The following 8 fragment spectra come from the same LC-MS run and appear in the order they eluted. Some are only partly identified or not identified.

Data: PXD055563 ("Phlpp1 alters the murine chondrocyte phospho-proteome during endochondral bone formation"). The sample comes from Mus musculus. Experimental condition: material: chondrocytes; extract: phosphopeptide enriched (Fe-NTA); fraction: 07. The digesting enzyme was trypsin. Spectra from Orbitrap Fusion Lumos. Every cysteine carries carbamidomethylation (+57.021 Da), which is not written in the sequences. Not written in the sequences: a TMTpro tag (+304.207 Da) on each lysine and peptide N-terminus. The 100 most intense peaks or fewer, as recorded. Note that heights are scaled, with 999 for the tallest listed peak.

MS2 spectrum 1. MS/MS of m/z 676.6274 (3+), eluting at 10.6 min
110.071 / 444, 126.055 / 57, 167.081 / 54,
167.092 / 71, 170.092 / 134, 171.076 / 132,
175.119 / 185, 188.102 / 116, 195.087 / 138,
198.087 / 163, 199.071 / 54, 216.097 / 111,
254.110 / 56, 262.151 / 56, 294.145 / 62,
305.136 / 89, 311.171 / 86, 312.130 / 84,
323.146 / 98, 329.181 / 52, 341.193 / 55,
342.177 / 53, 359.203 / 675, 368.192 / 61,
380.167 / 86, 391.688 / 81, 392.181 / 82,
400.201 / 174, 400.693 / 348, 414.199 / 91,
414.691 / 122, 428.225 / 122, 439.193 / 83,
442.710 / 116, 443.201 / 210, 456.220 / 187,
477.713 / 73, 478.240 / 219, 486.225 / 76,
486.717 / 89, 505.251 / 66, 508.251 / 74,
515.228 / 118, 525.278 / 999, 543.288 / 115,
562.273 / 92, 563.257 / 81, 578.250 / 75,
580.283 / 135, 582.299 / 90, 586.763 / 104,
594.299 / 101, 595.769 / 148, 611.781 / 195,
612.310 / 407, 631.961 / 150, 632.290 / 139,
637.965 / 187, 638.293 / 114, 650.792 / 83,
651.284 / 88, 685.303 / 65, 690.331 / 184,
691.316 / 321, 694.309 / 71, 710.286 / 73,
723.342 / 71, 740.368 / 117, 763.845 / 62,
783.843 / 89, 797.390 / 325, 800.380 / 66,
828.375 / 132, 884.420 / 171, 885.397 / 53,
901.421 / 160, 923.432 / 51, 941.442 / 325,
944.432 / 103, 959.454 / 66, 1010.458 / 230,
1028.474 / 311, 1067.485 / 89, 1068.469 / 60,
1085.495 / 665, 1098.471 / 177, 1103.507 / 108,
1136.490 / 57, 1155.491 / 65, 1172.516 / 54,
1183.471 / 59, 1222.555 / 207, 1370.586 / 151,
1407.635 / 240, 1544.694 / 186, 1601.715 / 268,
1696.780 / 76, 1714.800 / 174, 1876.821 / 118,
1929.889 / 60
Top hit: not identified

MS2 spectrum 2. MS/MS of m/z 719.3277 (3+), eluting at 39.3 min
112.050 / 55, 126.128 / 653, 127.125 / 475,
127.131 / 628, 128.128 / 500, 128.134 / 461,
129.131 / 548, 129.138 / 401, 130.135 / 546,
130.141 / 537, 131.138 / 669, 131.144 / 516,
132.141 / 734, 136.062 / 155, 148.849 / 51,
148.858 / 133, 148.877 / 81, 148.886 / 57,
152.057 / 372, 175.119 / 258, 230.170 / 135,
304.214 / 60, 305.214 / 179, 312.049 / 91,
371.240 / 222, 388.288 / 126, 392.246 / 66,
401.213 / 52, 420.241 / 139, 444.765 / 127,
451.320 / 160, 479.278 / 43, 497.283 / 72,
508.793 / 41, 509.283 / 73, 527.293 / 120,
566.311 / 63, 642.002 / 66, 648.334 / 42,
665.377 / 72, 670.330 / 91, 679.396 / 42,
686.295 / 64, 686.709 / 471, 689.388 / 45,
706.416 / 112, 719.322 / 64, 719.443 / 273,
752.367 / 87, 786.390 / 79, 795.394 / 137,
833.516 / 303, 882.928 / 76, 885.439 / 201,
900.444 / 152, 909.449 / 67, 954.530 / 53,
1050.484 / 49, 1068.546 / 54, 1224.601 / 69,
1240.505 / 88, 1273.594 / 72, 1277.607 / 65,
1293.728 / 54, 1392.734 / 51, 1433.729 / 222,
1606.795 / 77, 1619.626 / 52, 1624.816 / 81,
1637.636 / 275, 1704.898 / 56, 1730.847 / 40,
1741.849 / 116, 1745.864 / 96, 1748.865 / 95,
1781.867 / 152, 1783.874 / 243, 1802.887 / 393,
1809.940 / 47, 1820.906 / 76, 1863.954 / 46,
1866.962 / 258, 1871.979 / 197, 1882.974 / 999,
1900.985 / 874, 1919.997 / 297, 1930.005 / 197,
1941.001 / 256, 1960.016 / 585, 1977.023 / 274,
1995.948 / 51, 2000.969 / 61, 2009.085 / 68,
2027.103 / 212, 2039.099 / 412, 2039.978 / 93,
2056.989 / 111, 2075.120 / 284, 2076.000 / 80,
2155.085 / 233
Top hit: unassigned

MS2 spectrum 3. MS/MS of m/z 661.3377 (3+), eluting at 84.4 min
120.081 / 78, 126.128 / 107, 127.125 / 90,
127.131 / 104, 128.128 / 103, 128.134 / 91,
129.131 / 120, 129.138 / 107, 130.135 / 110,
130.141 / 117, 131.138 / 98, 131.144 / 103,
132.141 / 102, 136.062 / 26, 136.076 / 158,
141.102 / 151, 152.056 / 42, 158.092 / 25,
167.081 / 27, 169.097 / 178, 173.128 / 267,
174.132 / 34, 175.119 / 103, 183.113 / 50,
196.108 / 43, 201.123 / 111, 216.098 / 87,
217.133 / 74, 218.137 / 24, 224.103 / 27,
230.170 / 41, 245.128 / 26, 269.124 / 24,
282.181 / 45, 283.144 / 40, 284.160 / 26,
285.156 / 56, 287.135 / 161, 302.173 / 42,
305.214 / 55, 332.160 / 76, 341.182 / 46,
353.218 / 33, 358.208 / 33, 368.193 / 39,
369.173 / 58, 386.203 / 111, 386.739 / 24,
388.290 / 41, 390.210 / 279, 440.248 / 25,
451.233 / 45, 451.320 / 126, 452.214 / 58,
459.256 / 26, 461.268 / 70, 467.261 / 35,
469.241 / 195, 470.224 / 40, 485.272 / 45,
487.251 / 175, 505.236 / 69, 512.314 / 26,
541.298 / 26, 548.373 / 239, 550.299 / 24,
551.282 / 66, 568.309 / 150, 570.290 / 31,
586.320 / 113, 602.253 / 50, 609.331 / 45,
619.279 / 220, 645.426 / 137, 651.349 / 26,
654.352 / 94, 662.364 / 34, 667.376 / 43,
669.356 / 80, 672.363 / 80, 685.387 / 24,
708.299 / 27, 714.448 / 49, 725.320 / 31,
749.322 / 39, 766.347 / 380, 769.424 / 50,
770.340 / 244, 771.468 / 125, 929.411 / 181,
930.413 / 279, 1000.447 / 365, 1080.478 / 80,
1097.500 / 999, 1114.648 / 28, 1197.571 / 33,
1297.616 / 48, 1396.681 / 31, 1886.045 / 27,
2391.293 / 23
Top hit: unassigned

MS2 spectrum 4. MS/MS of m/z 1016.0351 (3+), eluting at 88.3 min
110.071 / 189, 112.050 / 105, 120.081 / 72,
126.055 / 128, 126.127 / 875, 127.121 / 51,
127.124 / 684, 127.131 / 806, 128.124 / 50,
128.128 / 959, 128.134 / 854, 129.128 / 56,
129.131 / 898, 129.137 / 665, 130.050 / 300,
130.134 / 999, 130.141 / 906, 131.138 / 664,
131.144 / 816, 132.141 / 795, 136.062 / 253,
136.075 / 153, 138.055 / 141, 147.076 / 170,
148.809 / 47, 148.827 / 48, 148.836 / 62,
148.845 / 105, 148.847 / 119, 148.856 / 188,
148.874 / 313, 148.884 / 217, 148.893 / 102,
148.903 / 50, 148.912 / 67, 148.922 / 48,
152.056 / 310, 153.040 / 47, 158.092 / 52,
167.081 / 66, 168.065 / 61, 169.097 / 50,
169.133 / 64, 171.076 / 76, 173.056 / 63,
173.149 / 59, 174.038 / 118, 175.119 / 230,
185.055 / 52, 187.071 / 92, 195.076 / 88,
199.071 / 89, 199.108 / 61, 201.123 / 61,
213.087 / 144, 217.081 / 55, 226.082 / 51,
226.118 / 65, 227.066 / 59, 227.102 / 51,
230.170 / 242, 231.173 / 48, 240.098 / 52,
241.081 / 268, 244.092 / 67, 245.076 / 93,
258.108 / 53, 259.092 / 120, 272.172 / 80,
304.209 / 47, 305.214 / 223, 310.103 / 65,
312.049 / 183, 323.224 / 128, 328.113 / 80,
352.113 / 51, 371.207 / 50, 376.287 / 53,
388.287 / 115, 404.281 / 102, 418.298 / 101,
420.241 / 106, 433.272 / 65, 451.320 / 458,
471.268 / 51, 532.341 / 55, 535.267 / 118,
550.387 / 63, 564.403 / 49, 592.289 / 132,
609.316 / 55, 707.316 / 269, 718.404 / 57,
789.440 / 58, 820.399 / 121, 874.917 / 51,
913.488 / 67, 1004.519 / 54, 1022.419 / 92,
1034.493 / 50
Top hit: none found

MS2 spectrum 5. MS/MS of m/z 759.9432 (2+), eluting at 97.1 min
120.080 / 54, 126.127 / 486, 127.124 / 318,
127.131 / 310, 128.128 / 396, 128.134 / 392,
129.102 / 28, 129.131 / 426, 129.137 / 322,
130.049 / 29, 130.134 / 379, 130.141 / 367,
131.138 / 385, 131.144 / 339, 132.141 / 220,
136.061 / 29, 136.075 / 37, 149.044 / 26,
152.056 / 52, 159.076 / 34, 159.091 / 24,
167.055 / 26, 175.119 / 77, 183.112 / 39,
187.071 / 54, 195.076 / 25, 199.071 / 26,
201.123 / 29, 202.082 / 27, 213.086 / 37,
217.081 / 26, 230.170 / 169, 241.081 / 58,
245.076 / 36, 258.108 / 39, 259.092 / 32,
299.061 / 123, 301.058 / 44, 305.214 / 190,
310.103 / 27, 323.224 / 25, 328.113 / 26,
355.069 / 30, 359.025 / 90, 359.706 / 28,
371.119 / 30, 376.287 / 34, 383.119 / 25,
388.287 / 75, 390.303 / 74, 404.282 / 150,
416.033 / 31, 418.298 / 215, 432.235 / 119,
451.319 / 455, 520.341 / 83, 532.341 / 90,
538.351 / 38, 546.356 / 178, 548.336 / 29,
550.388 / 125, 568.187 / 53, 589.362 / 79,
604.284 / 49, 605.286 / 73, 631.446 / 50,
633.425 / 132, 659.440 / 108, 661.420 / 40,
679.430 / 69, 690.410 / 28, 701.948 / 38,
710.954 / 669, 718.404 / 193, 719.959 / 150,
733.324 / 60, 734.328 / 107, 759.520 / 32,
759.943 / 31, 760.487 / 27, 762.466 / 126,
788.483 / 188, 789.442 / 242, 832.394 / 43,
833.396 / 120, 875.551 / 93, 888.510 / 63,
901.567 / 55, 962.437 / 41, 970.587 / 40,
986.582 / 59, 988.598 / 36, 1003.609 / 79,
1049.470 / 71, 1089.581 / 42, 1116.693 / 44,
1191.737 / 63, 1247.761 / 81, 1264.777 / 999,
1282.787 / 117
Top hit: LQLELS(ph)K - 85%
Modified residues: phosphorylation on S6; Error: +0.2 ppm; Bond coverage: 6 of 6; Protein: Prelamin-A/C (Lmna, P48678)
Ion assignments: 126.127: tag reporter, 127.124: tag reporter, 127.131: tag reporter, 128.128: tag reporter, 128.134: tag reporter, 129.131: tag reporter, 129.137: tag reporter, 130.134: tag reporter, 130.141: tag reporter, 131.138: tag reporter, 131.144: tag reporter, 132.141: tag reporter, 305.214: whole tag, 390.303: a1+, 418.298: b1+, 451.319: y1+, 520.341: y2-H3PO4+, 546.356: b2+, 631.446: a3+, 633.425: y3-H3PO4+, 659.440: b3+, 710.954: parent-H3PO4++, 759.943: parent++, 760.487: a4+, 762.466: y4-H3PO4+, 788.483: b4+, 875.551: y5-H3PO4+, 901.567: b5+, 970.587: b6-H3PO4+, 1003.609: y6-H3PO4+

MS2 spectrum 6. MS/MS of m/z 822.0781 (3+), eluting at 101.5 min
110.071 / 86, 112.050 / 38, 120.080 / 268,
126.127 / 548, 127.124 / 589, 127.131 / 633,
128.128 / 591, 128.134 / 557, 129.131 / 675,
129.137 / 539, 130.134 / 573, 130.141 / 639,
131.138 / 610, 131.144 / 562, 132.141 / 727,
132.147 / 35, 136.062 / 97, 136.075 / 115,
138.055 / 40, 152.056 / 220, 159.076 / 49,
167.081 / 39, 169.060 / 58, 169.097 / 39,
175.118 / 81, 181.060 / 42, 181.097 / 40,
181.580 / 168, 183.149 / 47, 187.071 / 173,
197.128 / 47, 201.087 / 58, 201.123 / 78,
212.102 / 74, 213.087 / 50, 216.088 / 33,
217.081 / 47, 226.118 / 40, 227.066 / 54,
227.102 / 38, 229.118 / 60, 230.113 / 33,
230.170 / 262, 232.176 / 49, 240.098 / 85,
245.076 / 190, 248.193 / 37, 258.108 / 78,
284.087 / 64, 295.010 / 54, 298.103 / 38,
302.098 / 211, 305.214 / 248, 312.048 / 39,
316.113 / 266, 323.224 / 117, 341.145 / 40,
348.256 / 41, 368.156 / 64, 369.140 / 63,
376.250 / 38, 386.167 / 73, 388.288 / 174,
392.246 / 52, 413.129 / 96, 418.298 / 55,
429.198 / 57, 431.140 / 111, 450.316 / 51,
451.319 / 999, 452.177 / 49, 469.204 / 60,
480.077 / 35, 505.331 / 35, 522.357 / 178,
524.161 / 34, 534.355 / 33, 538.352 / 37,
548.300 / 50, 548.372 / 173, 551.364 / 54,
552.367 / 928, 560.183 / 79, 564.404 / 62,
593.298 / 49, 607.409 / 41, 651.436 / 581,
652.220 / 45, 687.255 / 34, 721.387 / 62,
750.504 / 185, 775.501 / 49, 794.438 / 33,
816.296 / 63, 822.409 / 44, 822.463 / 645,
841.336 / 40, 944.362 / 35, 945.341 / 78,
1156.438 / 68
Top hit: not identified

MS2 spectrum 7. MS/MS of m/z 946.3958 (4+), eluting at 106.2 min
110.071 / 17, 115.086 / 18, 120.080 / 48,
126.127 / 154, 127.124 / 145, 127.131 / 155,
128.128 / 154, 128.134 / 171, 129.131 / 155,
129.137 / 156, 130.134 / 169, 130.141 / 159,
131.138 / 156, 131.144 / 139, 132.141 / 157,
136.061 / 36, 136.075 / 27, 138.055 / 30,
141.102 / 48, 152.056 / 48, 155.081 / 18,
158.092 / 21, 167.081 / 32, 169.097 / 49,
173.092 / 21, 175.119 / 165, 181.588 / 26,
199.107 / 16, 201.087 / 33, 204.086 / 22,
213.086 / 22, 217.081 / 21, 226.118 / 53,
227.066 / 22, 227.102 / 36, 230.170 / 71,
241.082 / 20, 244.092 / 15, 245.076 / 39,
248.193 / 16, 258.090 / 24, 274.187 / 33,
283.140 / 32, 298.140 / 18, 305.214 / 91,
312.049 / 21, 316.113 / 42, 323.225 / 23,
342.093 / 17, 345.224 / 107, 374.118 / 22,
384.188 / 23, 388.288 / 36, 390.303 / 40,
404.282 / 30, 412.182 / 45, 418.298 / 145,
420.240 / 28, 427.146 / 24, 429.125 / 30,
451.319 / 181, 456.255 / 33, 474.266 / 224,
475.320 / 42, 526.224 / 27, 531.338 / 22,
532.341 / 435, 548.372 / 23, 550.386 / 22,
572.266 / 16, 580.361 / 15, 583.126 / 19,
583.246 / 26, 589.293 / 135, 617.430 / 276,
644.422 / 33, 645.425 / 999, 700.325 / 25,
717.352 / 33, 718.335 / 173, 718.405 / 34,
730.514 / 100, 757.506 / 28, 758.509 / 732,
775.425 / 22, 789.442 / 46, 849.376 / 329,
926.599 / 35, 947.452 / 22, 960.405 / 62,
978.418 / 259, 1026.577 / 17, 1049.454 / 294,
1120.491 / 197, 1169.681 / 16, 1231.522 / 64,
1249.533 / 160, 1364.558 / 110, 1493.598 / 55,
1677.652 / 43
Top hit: unassigned

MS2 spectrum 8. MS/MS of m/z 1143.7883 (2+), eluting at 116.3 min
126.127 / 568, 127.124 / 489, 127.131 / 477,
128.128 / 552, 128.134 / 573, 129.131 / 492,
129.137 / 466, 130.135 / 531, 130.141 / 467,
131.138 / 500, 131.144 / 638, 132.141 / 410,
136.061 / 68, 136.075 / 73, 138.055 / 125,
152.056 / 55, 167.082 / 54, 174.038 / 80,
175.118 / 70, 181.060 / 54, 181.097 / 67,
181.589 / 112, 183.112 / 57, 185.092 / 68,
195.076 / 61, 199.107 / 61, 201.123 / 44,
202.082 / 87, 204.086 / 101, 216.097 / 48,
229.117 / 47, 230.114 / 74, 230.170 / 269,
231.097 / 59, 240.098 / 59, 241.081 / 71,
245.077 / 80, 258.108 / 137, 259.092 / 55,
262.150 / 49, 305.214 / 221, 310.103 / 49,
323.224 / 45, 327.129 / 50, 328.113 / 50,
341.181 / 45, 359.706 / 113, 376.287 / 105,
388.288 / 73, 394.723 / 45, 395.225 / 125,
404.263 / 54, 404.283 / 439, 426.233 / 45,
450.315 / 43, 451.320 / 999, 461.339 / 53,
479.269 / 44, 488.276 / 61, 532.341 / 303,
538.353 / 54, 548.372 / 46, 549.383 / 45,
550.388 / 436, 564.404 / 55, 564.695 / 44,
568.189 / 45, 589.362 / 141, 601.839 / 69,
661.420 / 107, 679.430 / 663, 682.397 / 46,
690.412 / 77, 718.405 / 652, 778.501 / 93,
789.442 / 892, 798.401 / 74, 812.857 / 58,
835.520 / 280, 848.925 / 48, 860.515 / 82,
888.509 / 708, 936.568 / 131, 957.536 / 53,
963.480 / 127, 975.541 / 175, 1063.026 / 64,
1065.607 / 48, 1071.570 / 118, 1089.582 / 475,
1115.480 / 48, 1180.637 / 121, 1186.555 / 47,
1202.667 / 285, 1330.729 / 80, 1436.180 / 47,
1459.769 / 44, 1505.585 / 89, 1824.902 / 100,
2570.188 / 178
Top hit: no peptide assigned